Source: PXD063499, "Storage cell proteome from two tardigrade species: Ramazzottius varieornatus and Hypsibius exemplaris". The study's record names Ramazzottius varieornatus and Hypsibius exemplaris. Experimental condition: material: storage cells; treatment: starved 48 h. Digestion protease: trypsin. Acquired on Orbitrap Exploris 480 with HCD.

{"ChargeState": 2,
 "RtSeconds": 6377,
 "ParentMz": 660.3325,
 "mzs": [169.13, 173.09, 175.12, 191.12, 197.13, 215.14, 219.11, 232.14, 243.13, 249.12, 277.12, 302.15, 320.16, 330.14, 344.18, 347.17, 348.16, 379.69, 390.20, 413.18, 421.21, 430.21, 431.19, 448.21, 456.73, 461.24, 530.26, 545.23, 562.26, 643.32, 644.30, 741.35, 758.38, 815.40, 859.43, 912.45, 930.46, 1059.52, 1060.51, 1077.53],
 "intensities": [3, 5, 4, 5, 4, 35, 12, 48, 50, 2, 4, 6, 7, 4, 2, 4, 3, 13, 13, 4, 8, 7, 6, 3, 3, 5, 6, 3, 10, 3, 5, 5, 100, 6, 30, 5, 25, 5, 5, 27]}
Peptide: LEFATPVNTDGR (firm)
Mods: none; Chemical formula: C57H90N16O20; Monoisotopic mass: 1318.6517 Da; Mass error: -1.0 ppm; Explained intensity: 97%; Cleavages seen: 9 of 11; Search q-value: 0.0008; Protein's organism: Ramazzottius varieornatus; Specificity: one end was not made by the enzyme; Residues the ladder does not order: L1-E2, P6-V7
Explained peaks: 169.13 PV-CO internal | 173.09 AT internal | 175.12 y1 | 191.12 FA-CO internal | 197.13 PV internal | 215.14 a2 | 219.11 FA internal | 232.14 y2 | 243.13 b2 | 249.12 EF-CO internal | 277.12 EF internal | 302.15 FAT-H2O internal | 320.16 FAT internal | 330.14 y3-NH3 | 347.17 y3 | 348.16 EFA internal | 379.69 y7(2+) | 390.20 b3 | 421.21 y8-H2O(2+) | 430.21 y8(2+) | 431.19 y4-NH3 | 448.21 y4 | 456.73 y9-H2O(2+) | 461.24 b4 | 530.26 y10-H2O(2+) | 545.23 y5-NH3 | 562.26 y5 | 643.32 y6-H2O | 644.30 y6-NH3 | 741.35 y7-NH3 | 758.38 y7 | 859.43 y8 | 912.45 y9-H2O | 930.46 y9 | 1059.52 y10-H2O | 1060.51 y10-NH3 | 1077.53 y10